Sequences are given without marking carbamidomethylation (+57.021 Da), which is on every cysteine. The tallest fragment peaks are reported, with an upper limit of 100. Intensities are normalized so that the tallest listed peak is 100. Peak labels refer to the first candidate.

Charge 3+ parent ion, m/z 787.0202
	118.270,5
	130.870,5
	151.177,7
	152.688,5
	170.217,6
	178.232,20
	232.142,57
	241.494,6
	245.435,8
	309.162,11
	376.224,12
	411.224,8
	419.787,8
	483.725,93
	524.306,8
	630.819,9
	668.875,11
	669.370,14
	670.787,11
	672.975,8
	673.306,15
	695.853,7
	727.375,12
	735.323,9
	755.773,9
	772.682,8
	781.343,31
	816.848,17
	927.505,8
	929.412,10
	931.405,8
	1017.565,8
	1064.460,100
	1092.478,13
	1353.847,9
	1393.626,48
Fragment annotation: 232.14 = y2 +GR, 309.16 = y5^2 +NRD, 483.73 = y8^2 +GYE, 670.79 = y11^2 +CVD, 816.85 = y13^2 +YE, 727.38 = b6, 1393.63 = b11, 1064.46 = b17^2, 781.34 = p-NH3^3
Best candidate: LNDRLDYECVDGYENRDGR (0.90)
Molecular formula: C96H147N31O37S | Monoisotopic mass: 2358.0295 Da | Precursor neutral mass: 2358.039 Da

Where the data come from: Proteins were cut into peptides with trypsin. Spectra were recorded on Orbitrap Fusion Lumos using HCD fragmentation.